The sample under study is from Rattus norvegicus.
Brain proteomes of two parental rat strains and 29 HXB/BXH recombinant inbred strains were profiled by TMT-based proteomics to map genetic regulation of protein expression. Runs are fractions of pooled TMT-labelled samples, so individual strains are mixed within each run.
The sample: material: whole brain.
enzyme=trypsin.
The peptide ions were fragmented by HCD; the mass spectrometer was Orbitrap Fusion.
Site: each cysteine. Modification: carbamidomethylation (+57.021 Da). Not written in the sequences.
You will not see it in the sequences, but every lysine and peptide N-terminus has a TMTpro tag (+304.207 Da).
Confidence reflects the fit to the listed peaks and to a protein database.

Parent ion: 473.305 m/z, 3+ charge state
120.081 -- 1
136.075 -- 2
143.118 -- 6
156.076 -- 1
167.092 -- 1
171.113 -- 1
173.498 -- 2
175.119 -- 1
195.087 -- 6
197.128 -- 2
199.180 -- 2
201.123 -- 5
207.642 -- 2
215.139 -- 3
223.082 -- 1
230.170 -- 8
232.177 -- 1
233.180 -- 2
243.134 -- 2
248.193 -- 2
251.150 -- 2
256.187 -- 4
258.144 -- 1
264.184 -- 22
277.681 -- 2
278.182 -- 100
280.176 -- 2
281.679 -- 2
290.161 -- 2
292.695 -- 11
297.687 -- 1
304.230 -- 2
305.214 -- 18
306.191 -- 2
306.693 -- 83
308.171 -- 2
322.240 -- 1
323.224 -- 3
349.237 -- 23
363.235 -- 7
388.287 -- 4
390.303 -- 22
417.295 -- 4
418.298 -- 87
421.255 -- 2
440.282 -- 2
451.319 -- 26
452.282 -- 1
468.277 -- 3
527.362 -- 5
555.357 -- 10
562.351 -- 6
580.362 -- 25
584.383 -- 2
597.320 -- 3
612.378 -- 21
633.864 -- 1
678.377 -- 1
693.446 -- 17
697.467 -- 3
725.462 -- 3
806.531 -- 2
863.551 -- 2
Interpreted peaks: 451.319: y1 +K, 580.362: y2 +E, 693.446: y3 +L, 806.531: y4 +L, 863.551: y5 +G, 555.357: b2 +HL, 278.182: b2 2+, 612.378: b3 +G, 306.693: b3 2+, 725.462: b4 +L, 363.235: b4 2+, 562.351: y2-H2O, 281.679: y2-H2O 2+, 297.687: b3-H2O 2+, 527.362: a2, 584.383: a3, 697.467: a4, 143.118: int. LG-CO, 171.113: int. LG, 215.139: int. LE-CO, 243.134: int. LE, 305.214: whole tag
Putative IDs:
  HLGLLEK, 85%
  LHGLLEK, 10%
The peaks leave doubt about the order of one residue pair.
PTMs: only the fixed ones; Formula: C53[13C]14H114N12[15N]4O16; Calculated monoisotopic mass: 1416.8950 Da; Bonds covered: 5 of 6; Observed mass: 1416.893 Da; Order taken from the database: H1-L2